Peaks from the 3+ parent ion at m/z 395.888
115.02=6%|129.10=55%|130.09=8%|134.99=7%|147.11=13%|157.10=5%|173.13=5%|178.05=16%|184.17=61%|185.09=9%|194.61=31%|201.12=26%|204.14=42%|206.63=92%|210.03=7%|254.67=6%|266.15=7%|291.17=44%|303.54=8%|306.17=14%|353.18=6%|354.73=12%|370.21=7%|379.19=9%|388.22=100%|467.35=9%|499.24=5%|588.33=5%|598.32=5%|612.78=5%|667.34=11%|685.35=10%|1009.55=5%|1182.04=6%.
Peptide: GEKPSVSIPSGK (99%)
Modifications: none; Monoisotopic mass: 1184.6401 Da; Share of listed intensity explained: 58%; Bonds covered: 7 of 11; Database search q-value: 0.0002; From protein: Dipeptide-binding protein (PF1408, Q8U121); Measured neutral mass: 1184.642 Da
Ion assignments:
* 388.22 = y4
* 129.10 = y1-H2O
* 291.17 = y3
* 204.14 = y2
* 194.61 = y4++
* 201.12 = internal SI
* 147.11 = y1
* 667.34 = b7-H2O
* 685.35 = b7
* 185.09 = internal PS
* 130.09 = y1-NH3
* 370.21 = y4-H2O
* 598.32 = b6
* 588.33 = y6
* 173.13 = internal SI-CO
* 499.24 = b5
* 157.10 = internal PS-CO

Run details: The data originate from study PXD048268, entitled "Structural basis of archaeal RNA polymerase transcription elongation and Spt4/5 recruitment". Species: Pyrococcus furiosus. His-tag pulldown on MagneHis beads from lysed cells, acetone precipitation, SDS-PAGE with 23 gel slices, in-gel trypsin digestion, C18 nanoLC, Q Exactive HF DDA Top30; Mascot-merged results per lane. The sample: strain: HisOnly; material: His-tag affinity eluate from cell lysate; genotype: plasmid expressing 6xHis-tag only; treatment: pulldown bait: His-tag only (control); time: 12 hours growth; medium: half-strength SME with yeast extract, peptone, pyruvate; setting: 95 °C, anaerobic. Digestion was done with trypsin. Spectrometer: Q Exactive HF.